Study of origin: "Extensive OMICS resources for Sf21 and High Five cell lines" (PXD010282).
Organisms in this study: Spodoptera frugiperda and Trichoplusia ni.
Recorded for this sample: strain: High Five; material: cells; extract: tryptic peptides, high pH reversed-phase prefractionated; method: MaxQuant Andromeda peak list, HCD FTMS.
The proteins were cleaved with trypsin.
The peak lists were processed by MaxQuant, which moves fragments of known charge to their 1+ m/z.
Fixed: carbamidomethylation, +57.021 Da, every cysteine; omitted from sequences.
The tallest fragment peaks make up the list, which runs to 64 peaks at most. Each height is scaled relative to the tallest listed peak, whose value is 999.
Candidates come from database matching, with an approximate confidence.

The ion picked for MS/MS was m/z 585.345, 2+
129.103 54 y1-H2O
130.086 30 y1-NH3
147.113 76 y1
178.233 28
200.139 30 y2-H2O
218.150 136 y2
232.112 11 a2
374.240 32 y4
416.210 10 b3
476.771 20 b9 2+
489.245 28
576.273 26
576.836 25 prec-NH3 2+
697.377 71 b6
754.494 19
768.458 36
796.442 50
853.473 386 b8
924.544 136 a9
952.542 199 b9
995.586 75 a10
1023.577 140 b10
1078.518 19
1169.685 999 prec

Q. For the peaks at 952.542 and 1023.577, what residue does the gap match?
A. Gap of 71.035 observed, consistent with residue mass 71.037 for alanine (A).

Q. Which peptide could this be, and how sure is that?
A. CVRPALVGVAK
Reliability: near certain

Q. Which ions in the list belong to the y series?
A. y1, y2 and y4.

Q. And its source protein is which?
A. GrpE protein homolog (LOC118278704, A0A9R0E6S1, Spodoptera frugiperda), residues 220 to 230 (not unique: other genes encoding it, 2).

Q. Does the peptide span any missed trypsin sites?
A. No site was missed.